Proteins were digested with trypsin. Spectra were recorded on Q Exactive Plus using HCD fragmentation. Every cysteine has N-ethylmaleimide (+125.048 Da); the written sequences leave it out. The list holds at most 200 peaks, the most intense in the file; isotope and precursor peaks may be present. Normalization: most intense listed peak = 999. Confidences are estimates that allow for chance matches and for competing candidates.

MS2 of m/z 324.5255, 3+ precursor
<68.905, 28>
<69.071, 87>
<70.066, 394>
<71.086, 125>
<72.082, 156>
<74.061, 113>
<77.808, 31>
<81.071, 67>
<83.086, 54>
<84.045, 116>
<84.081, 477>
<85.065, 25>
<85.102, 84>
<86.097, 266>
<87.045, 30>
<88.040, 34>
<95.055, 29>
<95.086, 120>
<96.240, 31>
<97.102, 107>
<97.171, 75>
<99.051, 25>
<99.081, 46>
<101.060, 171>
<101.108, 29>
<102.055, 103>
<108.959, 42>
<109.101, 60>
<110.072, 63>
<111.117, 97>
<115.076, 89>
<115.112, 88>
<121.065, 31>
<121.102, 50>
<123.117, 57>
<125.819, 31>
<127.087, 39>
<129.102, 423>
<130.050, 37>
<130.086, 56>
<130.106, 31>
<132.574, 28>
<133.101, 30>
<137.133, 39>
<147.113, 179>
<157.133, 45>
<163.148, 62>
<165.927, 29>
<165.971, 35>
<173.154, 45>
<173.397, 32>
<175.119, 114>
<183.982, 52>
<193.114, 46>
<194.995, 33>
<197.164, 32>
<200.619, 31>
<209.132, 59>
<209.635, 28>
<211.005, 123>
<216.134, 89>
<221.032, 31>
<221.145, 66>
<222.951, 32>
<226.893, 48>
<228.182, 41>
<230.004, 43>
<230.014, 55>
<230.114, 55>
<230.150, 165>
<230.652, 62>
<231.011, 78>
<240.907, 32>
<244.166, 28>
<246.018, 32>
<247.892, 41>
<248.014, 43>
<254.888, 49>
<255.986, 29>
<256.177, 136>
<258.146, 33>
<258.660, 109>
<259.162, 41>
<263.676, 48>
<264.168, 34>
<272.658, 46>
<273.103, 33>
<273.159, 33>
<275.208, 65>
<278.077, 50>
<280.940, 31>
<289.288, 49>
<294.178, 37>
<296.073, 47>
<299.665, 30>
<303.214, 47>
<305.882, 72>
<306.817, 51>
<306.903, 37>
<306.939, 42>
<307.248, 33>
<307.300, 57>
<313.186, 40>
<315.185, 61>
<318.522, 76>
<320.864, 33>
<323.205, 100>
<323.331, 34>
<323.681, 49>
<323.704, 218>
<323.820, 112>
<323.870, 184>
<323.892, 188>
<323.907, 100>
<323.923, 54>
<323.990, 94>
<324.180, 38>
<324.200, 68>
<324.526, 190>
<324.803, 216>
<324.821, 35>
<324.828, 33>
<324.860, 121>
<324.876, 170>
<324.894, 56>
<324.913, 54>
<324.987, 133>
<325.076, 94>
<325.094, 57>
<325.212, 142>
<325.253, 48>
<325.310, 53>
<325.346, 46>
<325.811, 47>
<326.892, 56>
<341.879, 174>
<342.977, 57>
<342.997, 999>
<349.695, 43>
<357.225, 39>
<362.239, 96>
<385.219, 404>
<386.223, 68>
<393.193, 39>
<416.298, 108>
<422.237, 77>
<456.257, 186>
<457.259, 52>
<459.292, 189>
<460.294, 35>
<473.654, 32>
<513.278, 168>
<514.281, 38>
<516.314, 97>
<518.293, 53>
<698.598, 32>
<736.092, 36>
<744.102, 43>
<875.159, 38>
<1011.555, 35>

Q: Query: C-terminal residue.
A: It is lysine (K).

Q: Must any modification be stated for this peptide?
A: Nope.

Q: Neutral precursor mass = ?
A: In daltons, 970.555, from (m/z − 1.00728) × 3.

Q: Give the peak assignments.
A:
70.066,imm P
72.082,imm V
74.061,y1(2+)
84.045,imm E-18
84.081,imm K-17
101.108,imm K
102.055,imm E
129.102,y1-18
130.086,y1-17
130.106,y1-18 13C
147.113,y1
193.114,b3(2+)
221.145,y4-18(2+)
228.182,a2
230.150,y4(2+)
230.652,y4(2+) 13C
256.177,b2
258.660,y5(2+)
259.162,y5(2+) 13C
275.208,y2
294.178,y6(2+)
313.186,internal-PSK
318.522,prec-18(3+)
324.526,prec(3+)
349.695,y7-18(2+)
357.225,a3
362.239,y3
385.219,b3
386.223,b3 13C
456.257,b4
457.259,b4 13C
459.292,y4
460.294,y4 13C
513.278,b5
514.281,b5 13C
516.314,y5

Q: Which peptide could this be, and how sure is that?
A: RVEAGPSKK
Probability correct: 0.99

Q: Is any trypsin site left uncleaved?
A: Missed cleavage count: 2; located after R1 and K8.

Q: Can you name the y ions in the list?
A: y1, y2, y3, y4, y5 and y6.